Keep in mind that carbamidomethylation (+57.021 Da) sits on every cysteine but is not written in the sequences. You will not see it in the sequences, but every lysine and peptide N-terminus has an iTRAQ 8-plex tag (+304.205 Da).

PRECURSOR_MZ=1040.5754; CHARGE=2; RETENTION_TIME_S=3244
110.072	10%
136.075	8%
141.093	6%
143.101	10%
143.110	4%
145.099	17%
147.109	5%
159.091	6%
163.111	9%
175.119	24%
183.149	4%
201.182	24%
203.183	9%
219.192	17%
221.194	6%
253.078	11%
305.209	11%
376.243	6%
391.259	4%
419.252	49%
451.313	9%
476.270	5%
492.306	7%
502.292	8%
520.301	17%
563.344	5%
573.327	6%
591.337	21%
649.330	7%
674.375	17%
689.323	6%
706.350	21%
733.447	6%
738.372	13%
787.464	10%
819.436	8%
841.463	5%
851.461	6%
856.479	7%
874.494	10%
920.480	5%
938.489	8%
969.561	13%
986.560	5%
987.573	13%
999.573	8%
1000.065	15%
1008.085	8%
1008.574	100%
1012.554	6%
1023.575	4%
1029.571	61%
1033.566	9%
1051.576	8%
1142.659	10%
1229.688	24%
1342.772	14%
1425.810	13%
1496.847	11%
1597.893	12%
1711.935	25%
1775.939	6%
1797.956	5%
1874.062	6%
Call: NTAM[Oxidation]ISIPLLGPTFER
P(correct): 0.99
Molecular formula: C86[13C]7H154N23[15N]O27S; Explained intensity: 66%; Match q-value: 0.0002; Measured neutral mass: 2079.136 Da; Residues the ladder does not order: P8-L9, P12-E15
Assigned peaks:
175.12	y1
649.33	y5
706.35	y6
819.44	y7
1029.57	y9
1142.66	y10
1229.69	y11
1342.77	y12
419.25	b1
520.30	b2
591.34	b3
738.37	b4
851.46	b5
938.49	b6
1051.58	b7
689.32	y6-NH3
1012.55	y9-NH3
1425.81	y13-CH4SO
1496.85	y14-CH4SO
1597.89	y15-CH4SO
502.29	b2-H2O
573.33	b3-H2O
674.38	b4-CH4SO
787.46	b5-CH4SO
874.49	b6-CH4SO
920.48	b6-H2O
987.57	b7-CH4SO
1033.57	b7-H2O
391.26	a1
492.31	a2
563.34	a3
1023.58	a7
1008.57	prec-CH4SO^2

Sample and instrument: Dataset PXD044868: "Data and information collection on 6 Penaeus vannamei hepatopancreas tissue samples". The sample comes from Penaeus vannamei. Experimental condition: material: hepatopancreas; treatment: white spot syndrome virus infection; time: 12 h post infection. Proteolysis: trypsin. Instrument: Q Exactive HF.